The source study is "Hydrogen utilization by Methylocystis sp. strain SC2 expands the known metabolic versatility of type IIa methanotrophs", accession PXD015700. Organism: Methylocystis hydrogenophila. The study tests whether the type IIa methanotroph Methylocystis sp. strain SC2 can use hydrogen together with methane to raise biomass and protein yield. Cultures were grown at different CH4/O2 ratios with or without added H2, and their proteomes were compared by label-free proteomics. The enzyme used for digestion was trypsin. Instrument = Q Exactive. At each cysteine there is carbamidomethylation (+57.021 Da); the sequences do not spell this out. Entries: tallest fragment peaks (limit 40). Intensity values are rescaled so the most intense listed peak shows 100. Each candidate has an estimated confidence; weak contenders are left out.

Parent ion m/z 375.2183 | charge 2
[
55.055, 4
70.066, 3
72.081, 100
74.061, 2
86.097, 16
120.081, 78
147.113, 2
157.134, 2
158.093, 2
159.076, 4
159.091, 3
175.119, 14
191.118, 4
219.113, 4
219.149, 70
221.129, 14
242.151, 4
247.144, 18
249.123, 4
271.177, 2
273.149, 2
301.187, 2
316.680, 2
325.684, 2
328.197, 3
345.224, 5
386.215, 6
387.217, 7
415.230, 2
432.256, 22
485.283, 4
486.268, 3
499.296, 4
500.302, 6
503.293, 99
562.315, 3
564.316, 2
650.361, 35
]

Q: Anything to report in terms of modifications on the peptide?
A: Nope.

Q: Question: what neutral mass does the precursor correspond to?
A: 748.422 Da, i.e. (m/z − 1.00728) × 2.

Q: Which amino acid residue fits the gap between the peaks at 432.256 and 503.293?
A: The peaks are 71.037 apart, matching alanine (A) with residue mass 71.037.

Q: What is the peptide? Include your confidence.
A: VFASGLR
Confidence in the match: 99%

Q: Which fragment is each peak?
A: {"y1": 175.119, "y3": 345.224, "y4": 432.256, "y5": 503.293, "y6": 650.361, "y6++": 325.684, "b2": 247.144, "y1-NH3": 158.093, "y2-NH3": 271.177, "y3-NH3": 328.197, "y4-NH3": 415.230, "y5-H2O": 485.283, "y5-NH3": 486.268, "y6-H2O++": 316.680, "a2": 219.149, "int. AS": 159.076, "int. FA-CO": 191.118, "int. FA": 219.113, "immonium V": 72.081, "immonium L/I": 86.097, "immonium F": 120.081}

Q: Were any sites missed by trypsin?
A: The peptide contains none.

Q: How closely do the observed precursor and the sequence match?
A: Using the theoretical m/z of 375.2189, one obtains an error of -1.5 ppm.

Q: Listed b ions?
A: b2.

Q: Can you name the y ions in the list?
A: y1, y3, y4, y5 and y6.